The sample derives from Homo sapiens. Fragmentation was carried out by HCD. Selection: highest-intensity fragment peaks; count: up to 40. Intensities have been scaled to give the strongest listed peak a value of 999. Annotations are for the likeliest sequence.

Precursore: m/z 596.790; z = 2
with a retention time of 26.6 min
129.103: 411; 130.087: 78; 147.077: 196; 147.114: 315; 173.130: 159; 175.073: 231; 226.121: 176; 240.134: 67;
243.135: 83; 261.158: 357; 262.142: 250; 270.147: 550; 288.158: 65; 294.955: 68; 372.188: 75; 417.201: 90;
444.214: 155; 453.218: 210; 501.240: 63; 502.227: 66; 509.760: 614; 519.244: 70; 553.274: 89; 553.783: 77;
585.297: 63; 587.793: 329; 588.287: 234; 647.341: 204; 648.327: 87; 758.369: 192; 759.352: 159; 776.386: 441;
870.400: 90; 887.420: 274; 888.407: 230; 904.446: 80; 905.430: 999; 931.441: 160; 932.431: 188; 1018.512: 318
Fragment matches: 147.114 is y1 +K, 261.158 is y2 +N, 519.244 is y4 +EE, 647.341 is y5 +K, 776.386 is y6 +Q[Deamidated], 905.430 is y7 +E, 453.218 is y7 2+, 1018.512 is y8 +I, 509.760 is y8 2+, 553.274 is y9 2+ +S, 175.073 is b2 +SS, 288.158 is b3 +I, 417.201 is b4 +E, 932.431 is b8, 129.103 is y1-H2O, 130.087 is y1-NH3, 372.188 is y3-H2O, 758.369 is y6-H2O, 759.352 is y6-NH3, 887.420 is y7-H2O, 888.407 is y7-NH3, 444.214 is y7-H2O 2+, 270.147 is b3-H2O, 147.077 is a2, 587.793 is precursor-H2O 2+, 243.135 is int. IE
Assignment: SSIEQ[Deamidated]KEENK (prob. 0.95)
Mods: deamidation on Q5; Explained intensity: 81%; Cleavages seen: 8 of 9; Taxon: Homo sapiens; Precursor neutral mass: 1191.565 Da; Order not fixed by the main ion series: none